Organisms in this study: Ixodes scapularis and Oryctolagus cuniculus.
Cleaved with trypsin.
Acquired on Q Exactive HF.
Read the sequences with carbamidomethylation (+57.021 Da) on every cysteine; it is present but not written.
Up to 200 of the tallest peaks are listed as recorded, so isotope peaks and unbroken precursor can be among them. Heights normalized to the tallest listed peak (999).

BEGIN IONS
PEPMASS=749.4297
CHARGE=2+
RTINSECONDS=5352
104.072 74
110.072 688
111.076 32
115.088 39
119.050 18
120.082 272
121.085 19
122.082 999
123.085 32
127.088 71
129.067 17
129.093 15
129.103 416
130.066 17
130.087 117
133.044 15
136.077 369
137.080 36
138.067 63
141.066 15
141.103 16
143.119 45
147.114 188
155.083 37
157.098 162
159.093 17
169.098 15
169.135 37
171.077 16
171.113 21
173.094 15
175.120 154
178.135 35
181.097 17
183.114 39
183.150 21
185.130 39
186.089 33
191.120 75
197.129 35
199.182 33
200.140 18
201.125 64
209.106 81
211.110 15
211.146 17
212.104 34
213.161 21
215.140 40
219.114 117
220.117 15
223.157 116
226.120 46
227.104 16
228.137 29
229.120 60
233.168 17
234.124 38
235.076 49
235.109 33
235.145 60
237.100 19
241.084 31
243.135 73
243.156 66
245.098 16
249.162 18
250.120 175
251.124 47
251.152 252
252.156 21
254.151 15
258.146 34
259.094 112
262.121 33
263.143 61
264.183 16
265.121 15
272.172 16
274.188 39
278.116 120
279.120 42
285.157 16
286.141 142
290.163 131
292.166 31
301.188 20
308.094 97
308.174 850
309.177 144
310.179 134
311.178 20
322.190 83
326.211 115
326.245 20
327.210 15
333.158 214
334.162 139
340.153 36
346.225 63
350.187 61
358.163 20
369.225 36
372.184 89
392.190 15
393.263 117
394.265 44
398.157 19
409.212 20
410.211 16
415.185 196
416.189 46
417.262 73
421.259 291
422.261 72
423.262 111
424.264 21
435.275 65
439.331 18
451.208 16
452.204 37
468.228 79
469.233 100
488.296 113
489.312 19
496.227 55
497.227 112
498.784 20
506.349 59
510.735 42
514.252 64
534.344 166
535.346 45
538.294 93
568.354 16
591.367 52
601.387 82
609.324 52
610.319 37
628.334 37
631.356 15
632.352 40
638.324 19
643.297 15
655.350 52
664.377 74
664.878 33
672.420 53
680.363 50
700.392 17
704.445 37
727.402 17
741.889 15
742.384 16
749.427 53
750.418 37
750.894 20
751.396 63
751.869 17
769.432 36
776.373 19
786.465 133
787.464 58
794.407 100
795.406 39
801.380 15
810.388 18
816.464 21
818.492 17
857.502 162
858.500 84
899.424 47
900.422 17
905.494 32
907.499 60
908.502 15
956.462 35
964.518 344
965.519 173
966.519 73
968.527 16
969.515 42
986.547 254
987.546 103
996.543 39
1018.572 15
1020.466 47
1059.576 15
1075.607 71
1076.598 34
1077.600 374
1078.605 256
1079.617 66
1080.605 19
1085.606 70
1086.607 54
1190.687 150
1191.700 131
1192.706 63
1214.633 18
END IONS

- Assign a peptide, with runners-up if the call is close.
  VAHLLGLNAADLYK (99%)

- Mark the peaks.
  y1 147.114; y3 423.262; y4 538.294; y5 609.324; y6 680.363; y7 794.407; y8 907.499; y9 964.518; y10 1077.600; y11 1190.687; y12(2+) 664.377; b2 171.113; b3 308.174; b4 421.259; b5 534.344; b6 591.367; b7 704.445; b8 818.492; b11 1075.607; y1-H2O 129.103; y1-NH3 130.087; y2-H2O 292.166; b3-H2O 290.163; a2 143.119; a4 393.263; a5 506.349; p(2+) 749.427; internal-GLN 285.157; internal-AHL 322.190; internal-AHLL 435.275; immonium H 110.072; immonium Y 136.077; immonium H isotope 111.076; immonium Y isotope 137.080; b3 isotope 309.177; a4 isotope 394.265; b4 isotope 422.261; y3 isotope 424.264; b5 isotope 535.346; y12(2+) isotope 664.878; y7 isotope 795.406; y8 isotope 908.502; y9 isotope 965.519; y9 2nd isotope 966.519; y10 isotope 1078.605; y10 2nd isotope 1079.617; y11 isotope 1191.700; y11 2nd isotope 1192.706

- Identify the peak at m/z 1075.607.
  That peak, m/z 1075.607, is b11: the first 11 residues (VAHLLGLNAAD), charge 1+.